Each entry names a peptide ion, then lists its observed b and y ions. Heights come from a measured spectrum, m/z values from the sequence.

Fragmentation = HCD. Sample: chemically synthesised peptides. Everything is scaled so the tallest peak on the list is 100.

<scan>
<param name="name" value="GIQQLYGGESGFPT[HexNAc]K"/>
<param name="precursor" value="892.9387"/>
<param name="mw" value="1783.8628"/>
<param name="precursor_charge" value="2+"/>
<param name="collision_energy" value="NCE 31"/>
<peakList>
<ion mz="147.11" intensity="20" ion="y1"/>
<ion mz="171.11" intensity="56" ion="b2"/>
<ion mz="299.17" intensity="100" ion="b3"/>
<ion mz="427.23" intensity="82" ion="b4"/>
<ion mz="540.31" intensity="75" ion="b5"/>
<ion mz="548.29" intensity="24" ion="y3"/>
<ion mz="703.38" intensity="25" ion="b6"/>
<ion mz="1237.58" intensity="65" ion="b12"/>
</peakList>
</scan>

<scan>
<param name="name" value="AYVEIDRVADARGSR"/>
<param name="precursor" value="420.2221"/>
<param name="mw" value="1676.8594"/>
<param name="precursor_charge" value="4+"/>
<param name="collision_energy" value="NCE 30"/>
<peakList>
<ion mz="235.11" intensity="6" ion="b2"/>
<ion mz="273.66" intensity="100" ion="y5++"/>
<ion mz="319.17" intensity="1" ion="y3"/>
<ion mz="329.85" intensity="2" ion="y9+++"/>
<ion mz="405.89" intensity="3" ion="y11+++"/>
<ion mz="448.90" intensity="11" ion="y12+++"/>
<ion mz="481.93" intensity="45" ion="y13+++"/>
<ion mz="536.28" intensity="11" ion="y14+++"/>
</peakList>
</scan>

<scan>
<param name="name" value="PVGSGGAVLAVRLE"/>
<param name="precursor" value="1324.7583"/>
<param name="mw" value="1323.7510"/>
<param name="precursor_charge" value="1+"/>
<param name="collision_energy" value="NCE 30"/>
<peakList>
<ion mz="341.18" intensity="13" ion="b4"/>
<ion mz="417.25" intensity="14" ion="y3"/>
<ion mz="526.26" intensity="76" ion="b7"/>
<ion mz="587.35" intensity="21" ion="y5"/>
<ion mz="625.33" intensity="88" ion="b8"/>
<ion mz="700.44" intensity="16" ion="y6"/>
<ion mz="738.41" intensity="80" ion="b9"/>
<ion mz="799.50" intensity="13" ion="y7"/>
<ion mz="809.45" intensity="71" ion="b10"/>
<ion mz="870.54" intensity="11" ion="y8"/>
<ion mz="908.52" intensity="34" ion="b11"/>
<ion mz="927.56" intensity="19" ion="y9"/>
<ion mz="984.58" intensity="14" ion="y10"/>
<ion mz="1064.62" intensity="100" ion="b12"/>
<ion mz="1071.62" intensity="13" ion="y11"/>
<ion mz="1128.64" intensity="16" ion="y12"/>
<ion mz="1177.71" intensity="91" ion="b13"/>
</peakList>
</scan>

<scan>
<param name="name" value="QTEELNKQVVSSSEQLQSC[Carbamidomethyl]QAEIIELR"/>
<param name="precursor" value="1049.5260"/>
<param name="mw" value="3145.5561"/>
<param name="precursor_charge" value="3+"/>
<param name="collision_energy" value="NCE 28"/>
<peakList>
<ion mz="175.12" intensity="25" ion="y1"/>
<ion mz="230.11" intensity="8" ion="b2"/>
<ion mz="288.20" intensity="41" ion="y2"/>
<ion mz="417.25" intensity="53" ion="y3"/>
<ion mz="488.20" intensity="6" ion="b4"/>
<ion mz="530.33" intensity="43" ion="y4"/>
<ion mz="601.28" intensity="6" ion="b5"/>
<ion mz="643.41" intensity="33" ion="y5"/>
<ion mz="673.84" intensity="2" ion="y11++"/>
<ion mz="715.33" intensity="6" ion="b6"/>
<ion mz="730.38" intensity="4" ion="y12++"/>
<ion mz="772.46" intensity="27" ion="y6"/>
<ion mz="780.38" intensity="4" ion="b14++"/>
<ion mz="843.49" intensity="35" ion="y7"/>
<ion mz="900.95" intensity="6" ion="b16++"/>
<ion mz="971.55" intensity="27" ion="y8"/>
<ion mz="1070.55" intensity="16" ion="b9"/>
<ion mz="1088.51" intensity="4" ion="b19++"/>
<ion mz="1131.58" intensity="45" ion="y9"/>
<ion mz="1152.58" intensity="18" ion="y20++"/>
<ion mz="1169.62" intensity="24" ion="b10"/>
<ion mz="1218.61" intensity="100" ion="y10"/>
<ion mz="1256.65" intensity="8" ion="b11"/>
<ion mz="1346.67" intensity="65" ion="y11"/>
<ion mz="1459.76" intensity="25" ion="y12"/>
<ion mz="1559.75" intensity="4" ion="b14"/>
<ion mz="1587.82" intensity="6" ion="y13"/>
</peakList>
</scan>

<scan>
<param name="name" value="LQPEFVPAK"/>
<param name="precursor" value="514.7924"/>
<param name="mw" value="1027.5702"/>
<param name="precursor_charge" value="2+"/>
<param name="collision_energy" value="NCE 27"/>
<peakList>
<ion mz="147.11" intensity="3" ion="y1"/>
<ion mz="242.15" intensity="79" ion="b2"/>
<ion mz="315.20" intensity="46" ion="y3"/>
<ion mz="394.22" intensity="79" ion="y7++"/>
<ion mz="414.27" intensity="4" ion="y4"/>
<ion mz="561.34" intensity="6" ion="y5"/>
<ion mz="690.38" intensity="3" ion="y6"/>
<ion mz="787.43" intensity="100" ion="y7"/>
</peakList>
</scan>

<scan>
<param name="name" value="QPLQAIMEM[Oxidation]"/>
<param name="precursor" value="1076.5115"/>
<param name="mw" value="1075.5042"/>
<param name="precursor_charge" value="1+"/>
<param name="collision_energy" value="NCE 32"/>
<peakList>
<ion mz="166.05" intensity="29" ion="y1"/>
<ion mz="226.12" intensity="9" ion="b2"/>
<ion mz="295.10" intensity="24" ion="y2"/>
<ion mz="339.20" intensity="100" ion="b3"/>
<ion mz="426.14" intensity="32" ion="y3"/>
<ion mz="467.26" intensity="21" ion="b4"/>
<ion mz="538.30" intensity="32" ion="b5"/>
<ion mz="539.22" intensity="15" ion="y4"/>
<ion mz="651.38" intensity="26" ion="b6"/>
<ion mz="782.42" intensity="6" ion="b7"/>
<ion mz="911.47" intensity="12" ion="b8"/>
</peakList>
</scan>

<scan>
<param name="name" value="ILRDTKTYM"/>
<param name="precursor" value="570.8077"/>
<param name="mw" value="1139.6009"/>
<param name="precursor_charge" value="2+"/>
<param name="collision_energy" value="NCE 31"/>
<peakList>
<ion mz="150.06" intensity="23" ion="y1"/>
<ion mz="227.18" intensity="8" ion="b2"/>
<ion mz="313.12" intensity="96" ion="y2"/>
<ion mz="364.23" intensity="12" ion="b6++"/>
<ion mz="383.28" intensity="8" ion="b3"/>
<ion mz="414.17" intensity="8" ion="y3"/>
<ion mz="414.75" intensity="50" ion="b7++"/>
<ion mz="457.72" intensity="8" ion="y7++"/>
<ion mz="496.28" intensity="85" ion="b8++"/>
<ion mz="498.30" intensity="31" ion="b4"/>
<ion mz="599.35" intensity="12" ion="b5"/>
<ion mz="643.31" intensity="8" ion="y5"/>
<ion mz="727.45" intensity="100" ion="b6"/>
<ion mz="828.49" intensity="46" ion="b7"/>
<ion mz="914.44" intensity="8" ion="y7"/>
<ion mz="991.56" intensity="8" ion="b8"/>
</peakList>
</scan>

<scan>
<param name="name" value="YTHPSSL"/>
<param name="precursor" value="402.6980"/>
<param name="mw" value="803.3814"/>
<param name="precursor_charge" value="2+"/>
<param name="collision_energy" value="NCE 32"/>
<peakList>
<ion mz="110.07" intensity="84" ion="H immonium"/>
<ion mz="132.10" intensity="100" ion="y1"/>
<ion mz="219.13" intensity="42" ion="y2"/>
<ion mz="265.12" intensity="4" ion="b2"/>
<ion mz="306.17" intensity="5" ion="y3"/>
<ion mz="402.18" intensity="74" ion="b3"/>
<ion mz="403.22" intensity="64" ion="y4"/>
<ion mz="540.28" intensity="5" ion="y5"/>
<ion mz="586.26" intensity="11" ion="b5"/>
<ion mz="641.33" intensity="12" ion="y6"/>
<ion mz="673.29" intensity="10" ion="b6"/>
</peakList>
</scan>

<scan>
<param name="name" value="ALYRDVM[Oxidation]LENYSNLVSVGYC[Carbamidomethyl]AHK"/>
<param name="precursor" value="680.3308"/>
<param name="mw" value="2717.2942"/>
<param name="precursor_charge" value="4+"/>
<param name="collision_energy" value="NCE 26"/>
<peakList>
<ion mz="147.11" intensity="10" ion="y1"/>
<ion mz="185.13" intensity="13" ion="b2"/>
<ion mz="433.22" intensity="50" ion="b7++"/>
<ion mz="489.76" intensity="11" ion="b8++"/>
<ion mz="510.75" intensity="10" ion="y9++"/>
<ion mz="554.28" intensity="11" ion="b9++"/>
<ion mz="567.29" intensity="8" ion="y10++"/>
<ion mz="619.32" intensity="8" ion="b5"/>
<ion mz="624.31" intensity="10" ion="y11++"/>
<ion mz="667.83" intensity="36" ion="y12++"/>
<ion mz="692.83" intensity="12" ion="b11++"/>
<ion mz="718.39" intensity="24" ion="b6"/>
<ion mz="735.32" intensity="52" ion="y6"/>
<ion mz="749.36" intensity="42" ion="y13++"/>
<ion mz="793.37" intensity="8" ion="b13++"/>
<ion mz="806.38" intensity="86" ion="y14++"/>
<ion mz="834.39" intensity="26" ion="y7"/>
<ion mz="845.40" intensity="43" ion="y21+++"/>
<ion mz="849.91" intensity="27" ion="b14++"/>
<ion mz="865.42" intensity="62" ion="b7"/>
<ion mz="870.90" intensity="35" ion="y15++"/>
<ion mz="921.42" intensity="100" ion="y8"/>
<ion mz="927.45" intensity="25" ion="y16++"/>
<ion mz="1020.49" intensity="29" ion="y9"/>
<ion mz="1107.55" intensity="8" ion="b9"/>
</peakList>
</scan>

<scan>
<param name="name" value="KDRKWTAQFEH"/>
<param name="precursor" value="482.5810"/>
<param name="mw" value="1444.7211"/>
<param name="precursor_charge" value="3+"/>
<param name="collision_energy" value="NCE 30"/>
<peakList>
<ion mz="156.08" intensity="100" ion="y1"/>
<ion mz="244.13" intensity="5" ion="b2"/>
<ion mz="285.12" intensity="7" ion="y2"/>
<ion mz="357.71" intensity="13" ion="b5++"/>
<ion mz="400.23" intensity="8" ion="b3"/>
<ion mz="408.23" intensity="17" ion="b6++"/>
<ion mz="432.19" intensity="16" ion="y3"/>
<ion mz="443.75" intensity="19" ion="b7++"/>
<ion mz="507.78" intensity="13" ion="b8++"/>
<ion mz="528.33" intensity="5" ion="b4"/>
<ion mz="560.25" intensity="10" ion="y4"/>
<ion mz="581.31" intensity="18" ion="b9++"/>
<ion mz="601.81" intensity="15" ion="y9++"/>
<ion mz="631.28" intensity="21" ion="y5"/>
<ion mz="645.83" intensity="46" ion="b10++"/>
<ion mz="659.32" intensity="29" ion="y10++"/>
<ion mz="732.33" intensity="14" ion="y6"/>
</peakList>
</scan>

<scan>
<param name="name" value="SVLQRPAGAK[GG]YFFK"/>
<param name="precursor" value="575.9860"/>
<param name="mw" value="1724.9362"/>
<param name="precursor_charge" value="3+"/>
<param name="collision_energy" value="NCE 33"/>
<peakList>
<ion mz="147.11" intensity="10" ion="y1"/>
<ion mz="187.11" intensity="20" ion="b2"/>
<ion mz="294.18" intensity="12" ion="y2"/>
<ion mz="440.75" intensity="2" ion="b9++"/>
<ion mz="441.25" intensity="7" ion="y3"/>
<ion mz="571.80" intensity="1" ion="y9++"/>
<ion mz="584.35" intensity="2" ion="b5"/>
<ion mz="604.31" intensity="7" ion="y4"/>
<ion mz="649.85" intensity="8" ion="y10++"/>
<ion mz="713.88" intensity="29" ion="y11++"/>
<ion mz="770.43" intensity="100" ion="y12++"/>
<ion mz="819.96" intensity="2" ion="y13++"/>
<ion mz="846.45" intensity="3" ion="y5"/>
<ion mz="880.50" intensity="2" ion="b9"/>
<ion mz="974.51" intensity="3" ion="y7"/>
<ion mz="1142.60" intensity="5" ion="y9"/>
</peakList>
</scan>

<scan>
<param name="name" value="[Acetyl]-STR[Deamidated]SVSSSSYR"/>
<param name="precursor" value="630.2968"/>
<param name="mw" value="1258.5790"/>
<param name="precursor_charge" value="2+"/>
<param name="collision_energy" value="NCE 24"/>
<peakList>
<ion mz="175.12" intensity="4" ion="y1"/>
<ion mz="231.10" intensity="2" ion="b2"/>
<ion mz="338.18" intensity="4" ion="y2"/>
<ion mz="388.18" intensity="6" ion="b3"/>
<ion mz="425.21" intensity="10" ion="y3"/>
<ion mz="475.21" intensity="8" ion="b4"/>
<ion mz="512.25" intensity="16" ion="y4"/>
<ion mz="515.25" intensity="10" ion="y9++"/>
<ion mz="565.78" intensity="17" ion="y10++"/>
<ion mz="574.28" intensity="3" ion="b5"/>
<ion mz="599.28" intensity="31" ion="y5"/>
<ion mz="661.32" intensity="3" ion="b6"/>
<ion mz="686.31" intensity="100" ion="y6"/>
<ion mz="785.38" intensity="33" ion="y7"/>
<ion mz="872.41" intensity="81" ion="y8"/>
<ion mz="1029.50" intensity="2" ion="y9"/>
</peakList>
</scan>